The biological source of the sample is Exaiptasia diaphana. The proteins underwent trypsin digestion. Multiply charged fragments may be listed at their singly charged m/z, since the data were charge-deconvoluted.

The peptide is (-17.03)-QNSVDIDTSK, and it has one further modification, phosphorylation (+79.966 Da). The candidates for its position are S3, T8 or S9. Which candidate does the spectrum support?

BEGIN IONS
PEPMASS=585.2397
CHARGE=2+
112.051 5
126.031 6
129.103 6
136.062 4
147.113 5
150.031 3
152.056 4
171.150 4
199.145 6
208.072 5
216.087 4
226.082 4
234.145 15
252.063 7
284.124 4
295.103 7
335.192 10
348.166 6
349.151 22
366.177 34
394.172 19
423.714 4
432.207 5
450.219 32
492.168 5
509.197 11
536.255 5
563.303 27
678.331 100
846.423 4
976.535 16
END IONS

Putting the modification on S3 matches y4 at 450.219, y5 at 563.303 and y6 at 678.331; putting it on T8 does not. Judged by y4 at 450.219, y5 at 563.303 and y6 at 678.331, the fit is to S3 and not to S9. The modification sits at S3, so the peptide is (-17.03)-QNS(+79.97)VDIDTSK.

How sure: 0.99
Labelled peaks: 129.10 (y1-H2O) | 147.11 (y1) | 208.07 (b2-H2O) | 226.08 (b2) | 234.15 (y2) | 295.10 (b3-H3PO4) | 335.19 (y3) | 394.17 (b4-H3PO4) | 423.71 (y8-H3PO4²⁺) | 432.21 (y4-H2O) | 450.22 (y4) | 509.20 (b5-H3PO4) | 536.26 (p-H3PO4²⁺) | 563.30 (y5) | 678.33 (y6) | 846.42 (y8-H3PO4)